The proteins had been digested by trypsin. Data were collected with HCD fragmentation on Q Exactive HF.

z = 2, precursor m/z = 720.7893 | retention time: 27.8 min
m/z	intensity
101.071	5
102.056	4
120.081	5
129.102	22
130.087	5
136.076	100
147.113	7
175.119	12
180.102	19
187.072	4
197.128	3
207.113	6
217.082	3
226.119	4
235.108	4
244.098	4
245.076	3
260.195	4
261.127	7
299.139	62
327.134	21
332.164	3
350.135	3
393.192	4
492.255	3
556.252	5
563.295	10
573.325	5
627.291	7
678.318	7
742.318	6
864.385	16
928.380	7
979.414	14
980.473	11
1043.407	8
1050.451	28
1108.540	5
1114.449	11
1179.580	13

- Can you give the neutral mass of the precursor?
  1439.564 Da. Working: subtract the proton mass 1.00728 from the m/z, then multiply by 2.

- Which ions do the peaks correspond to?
  - y1+, 175.12
- y3+, 393.19
- y4+, 556.25
- y5+, 627.29
- y6+, 742.32
- y8+, 928.38
- y9+, 1043.41
- y10+, 1114.45
- b2+, 327.13
- y4-CH4SO+, 492.26
- y5-CH4SO+, 563.30
- y6-CH4SO+, 678.32
- y8-CH4SO+, 864.39
- y9-CH4SO+, 979.41
- y10-CH4SO+, 1050.45
- a2+, 299.14
- internal-AD, 187.07
- internal-YA-CO, 207.11
- internal-ED-CO, 217.08
- internal-YA, 235.11
- internal-ED, 245.08
- internal-YAD, 350.14
- immonium E, 102.06
- immonium Y, 136.08

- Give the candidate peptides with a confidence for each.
  1. YYADGEDAYAM[+15.9949]R	99%